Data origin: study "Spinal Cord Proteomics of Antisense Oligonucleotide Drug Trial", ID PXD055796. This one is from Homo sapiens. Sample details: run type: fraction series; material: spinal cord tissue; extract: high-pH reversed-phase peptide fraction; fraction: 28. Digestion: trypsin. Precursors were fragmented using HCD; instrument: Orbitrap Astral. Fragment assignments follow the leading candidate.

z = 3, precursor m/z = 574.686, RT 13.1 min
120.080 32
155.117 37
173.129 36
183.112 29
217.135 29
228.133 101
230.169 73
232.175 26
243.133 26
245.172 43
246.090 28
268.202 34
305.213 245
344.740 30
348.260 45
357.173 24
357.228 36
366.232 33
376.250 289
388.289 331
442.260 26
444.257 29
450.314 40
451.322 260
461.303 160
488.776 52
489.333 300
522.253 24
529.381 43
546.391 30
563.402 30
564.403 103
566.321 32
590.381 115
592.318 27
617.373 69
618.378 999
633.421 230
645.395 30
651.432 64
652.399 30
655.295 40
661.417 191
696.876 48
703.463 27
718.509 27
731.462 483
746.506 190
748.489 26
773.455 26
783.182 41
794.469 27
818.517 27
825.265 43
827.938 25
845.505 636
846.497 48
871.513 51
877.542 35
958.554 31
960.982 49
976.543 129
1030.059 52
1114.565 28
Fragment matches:
ion	m/z
y1 +K(tmtpro)	451.322
y2 +L	564.403
y3 +S(-h2o)	633.421
y4 +L	746.506
y5 +M	877.542
b1 +(tmtpro)-A	376.250
b2 +L	489.333
b3 +E	618.378
b4 +L	731.462
b5 +N	845.505
b6 +M	976.543
y2-H2O	546.391
a1	348.260
a3	590.381
a4	703.463
internal LS(-h2o)-CO	155.117
internal LS(-h2o)	183.112
internal LN	228.133
internal LE	243.133
internal NM	246.090
internal ELN	357.173
whole tag	305.213
Proposed sequence: (tmtpro)-ALELNMLS(-h2o)LK(tmtpro) 85%
Modifications: a TMTpro tag on the N-terminus, dehydration on S8 and a TMTpro tag on K10
Chemical formula: C66[13C]14H138N14[15N]4O20S
Theoretical neutral mass: 1721.0407 Da
Matched intensity: 67%
Bond coverage: 9 of 9
From protein: Phosphoserine aminotransferase (PSAT1, Q9Y617)
Position in protein: 324-333
Organism: Homo sapiens
Residues the ladder does not order: none